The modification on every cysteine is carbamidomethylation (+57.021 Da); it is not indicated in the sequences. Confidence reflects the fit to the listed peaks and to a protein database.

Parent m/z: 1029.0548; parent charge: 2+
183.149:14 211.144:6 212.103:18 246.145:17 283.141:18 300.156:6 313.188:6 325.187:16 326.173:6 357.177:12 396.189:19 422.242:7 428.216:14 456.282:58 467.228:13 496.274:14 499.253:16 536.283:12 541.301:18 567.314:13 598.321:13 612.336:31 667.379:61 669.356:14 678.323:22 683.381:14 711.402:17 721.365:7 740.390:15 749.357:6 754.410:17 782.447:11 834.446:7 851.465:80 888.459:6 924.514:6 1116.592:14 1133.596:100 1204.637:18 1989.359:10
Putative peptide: LADLGAAVAAAPGQPSPNPLNL
Confidence: 99%
PTMs: none; Chemical formula: C91H149N25O29; Precursor mass error: -0.1 ppm; Backbone bonds with an ion: 12 of 21; Taxon: Trichoplusia ni
Fragment assignments: internal PL-CO = 183.149, internal PL = 211.144, internal PN = 212.103, y2 = 246.145, internal PGQ = 283.141, b3 = 300.156, internal LGAA = 313.188, internal NPL = 325.187, internal ADLG = 357.177, internal PSPN = 396.189, internal PNPL = 422.242, y4 = 456.282, internal PGQPS = 467.228, internal PNPLN = 536.283, b6 = 541.301, b7 = 612.336, y6 = 667.379, b8 = 711.402, y7 = 754.410, b9 = 782.447, y8-NH3 = 834.446, y8 = 851.465, b11 = 924.514, y11 = 1133.596, y12 = 1204.637

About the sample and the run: Species listed for the study: Spodoptera frugiperda and Trichoplusia ni. Recorded for this sample: strain: High Five; material: cells; extract: tryptic peptides, high pH reversed-phase prefractionated; method: MaxQuant Andromeda peak list, HCD FTMS. Proteins were subjected to digestion with trypsin. Fragment peaks have been charge-reduced to 1+ wherever their charge could be determined.